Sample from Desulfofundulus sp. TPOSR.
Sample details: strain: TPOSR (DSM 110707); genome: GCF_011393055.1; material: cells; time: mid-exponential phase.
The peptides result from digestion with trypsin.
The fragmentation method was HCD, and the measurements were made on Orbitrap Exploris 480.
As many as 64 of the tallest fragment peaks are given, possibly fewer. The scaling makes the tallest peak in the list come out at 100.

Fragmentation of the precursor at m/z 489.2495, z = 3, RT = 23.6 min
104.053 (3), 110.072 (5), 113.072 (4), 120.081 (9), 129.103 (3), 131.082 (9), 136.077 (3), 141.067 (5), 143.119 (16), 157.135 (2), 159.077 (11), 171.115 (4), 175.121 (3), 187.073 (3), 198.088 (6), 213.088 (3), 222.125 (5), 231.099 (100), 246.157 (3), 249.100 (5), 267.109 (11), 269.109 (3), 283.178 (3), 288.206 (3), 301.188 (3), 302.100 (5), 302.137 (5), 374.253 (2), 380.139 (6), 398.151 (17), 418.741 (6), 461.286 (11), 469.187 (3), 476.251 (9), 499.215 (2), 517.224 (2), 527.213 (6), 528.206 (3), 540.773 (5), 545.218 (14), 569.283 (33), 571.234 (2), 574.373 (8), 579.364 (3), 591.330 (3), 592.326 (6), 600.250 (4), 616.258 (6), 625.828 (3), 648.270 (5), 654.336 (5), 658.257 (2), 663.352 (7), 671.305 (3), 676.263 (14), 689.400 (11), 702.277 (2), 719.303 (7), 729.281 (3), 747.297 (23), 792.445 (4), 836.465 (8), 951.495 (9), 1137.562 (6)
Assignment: GTGIGEDFDISKAR (50%) or GTGIGEDFDLSKAR (50%)
Leucine and isoleucine cannot be told apart here.
Peak labels (first sequence):
m/z 175.121: y1 +R
m/z 246.157: y2 +A
m/z 374.253: y3 +K
m/z 461.286: y4 +S
m/z 574.373: y5 +I
m/z 689.400: y6 +D
m/z 836.465: y7 +F
m/z 418.741: y7 2+
m/z 951.495: y8 +D
m/z 476.251: y8 2+
m/z 540.773: y9 2+ +E
m/z 1137.562: y10 +G
m/z 569.283: y10 2+
m/z 625.828: y11 2+ +I
m/z 654.336: y12 2+ +G
m/z 159.077: b2 +GT
m/z 141.067: b2-H2O
m/z 198.088: b3-H2O
m/z 131.082: a2
m/z 302.100: int GED
m/z 120.081: Imm-F